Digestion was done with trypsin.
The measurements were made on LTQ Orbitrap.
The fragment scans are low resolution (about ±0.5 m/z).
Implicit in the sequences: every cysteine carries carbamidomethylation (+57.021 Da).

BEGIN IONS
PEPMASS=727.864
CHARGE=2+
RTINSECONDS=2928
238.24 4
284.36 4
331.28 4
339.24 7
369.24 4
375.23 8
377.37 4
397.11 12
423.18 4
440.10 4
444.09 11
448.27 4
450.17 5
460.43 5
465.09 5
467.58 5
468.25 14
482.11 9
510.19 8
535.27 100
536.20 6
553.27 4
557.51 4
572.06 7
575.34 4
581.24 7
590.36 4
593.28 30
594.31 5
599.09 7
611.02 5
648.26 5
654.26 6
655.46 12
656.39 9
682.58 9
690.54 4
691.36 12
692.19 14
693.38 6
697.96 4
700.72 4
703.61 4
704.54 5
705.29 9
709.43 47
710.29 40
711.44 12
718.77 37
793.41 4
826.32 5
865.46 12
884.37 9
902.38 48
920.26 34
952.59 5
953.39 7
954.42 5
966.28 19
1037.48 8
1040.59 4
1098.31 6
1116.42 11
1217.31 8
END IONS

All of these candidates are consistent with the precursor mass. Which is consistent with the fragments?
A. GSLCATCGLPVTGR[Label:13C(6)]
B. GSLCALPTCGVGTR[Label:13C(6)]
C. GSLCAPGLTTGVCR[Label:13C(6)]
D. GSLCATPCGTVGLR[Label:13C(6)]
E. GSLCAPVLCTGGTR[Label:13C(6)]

(A)

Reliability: high
Marked peaks: 535.27 y5+, 718.77 prec-H2O++, 920.26 b9+, 966.28 y9+, 865.46 y8+, 1116.42 b11+, 705.29 y7+, 1037.48 y10+, 1217.31 b12+, 339.24 y3+, 572.06 b6-H2O+, 536.20 y5+ isotope, 1098.31 b11-H2O+, 648.26 y6+